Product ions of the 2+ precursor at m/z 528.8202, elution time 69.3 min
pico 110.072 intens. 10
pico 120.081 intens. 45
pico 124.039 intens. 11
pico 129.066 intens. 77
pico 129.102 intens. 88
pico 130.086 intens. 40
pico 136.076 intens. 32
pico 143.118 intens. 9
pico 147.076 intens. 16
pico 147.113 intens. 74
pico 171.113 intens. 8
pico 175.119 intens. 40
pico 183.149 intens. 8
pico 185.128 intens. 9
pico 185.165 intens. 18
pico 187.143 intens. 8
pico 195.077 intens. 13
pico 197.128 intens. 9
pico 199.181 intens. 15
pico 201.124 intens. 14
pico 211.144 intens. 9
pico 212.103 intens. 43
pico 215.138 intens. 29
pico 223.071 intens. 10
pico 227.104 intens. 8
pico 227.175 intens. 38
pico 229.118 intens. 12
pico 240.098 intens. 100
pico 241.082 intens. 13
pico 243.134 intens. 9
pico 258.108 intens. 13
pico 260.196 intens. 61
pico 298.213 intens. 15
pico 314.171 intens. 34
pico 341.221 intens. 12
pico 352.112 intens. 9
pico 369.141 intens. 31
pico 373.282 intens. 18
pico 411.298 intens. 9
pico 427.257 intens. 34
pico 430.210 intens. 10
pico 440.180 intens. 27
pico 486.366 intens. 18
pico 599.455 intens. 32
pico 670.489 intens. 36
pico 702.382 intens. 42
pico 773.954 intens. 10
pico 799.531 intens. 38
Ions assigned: 147.113 = y1 +K, 260.196 = y2 +L, 373.282 = y3 +I, 486.366 = y4 +L, 599.455 = y5 +L, 670.489 = y6 +A, 799.531 = y7 +E, 258.108 = b2 +EQ, 129.102 = y1-H2O, 130.086 = y1-NH3, 240.098 = b2-H2O, 241.082 = b2-NH3, 369.141 = b3-H2O, 440.180 = b4-H2O, 298.213 = int. ALL, 314.171 = int. EAL, 411.298 = int. ALLI, 427.257 = int. EALL
Candidate peptides:
* EQEALLILK (prob. 0.99)
Matched intensity: 54%
Cleavages seen: 7 of 8
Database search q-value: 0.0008
Protein: Uncharacterized protein (LOC101245630, A0A3Q7FV18)
Species: Solanum lycopersicum

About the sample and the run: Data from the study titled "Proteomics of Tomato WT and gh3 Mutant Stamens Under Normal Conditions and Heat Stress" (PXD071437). Sample organism: Solanum lycopersicum. Conditions of this sample: strain: Micro-Tom; material: stamens from 10 mm floral buds. Proteolysis was carried out with trypsin. Mass spectrometer used: Q Exactive.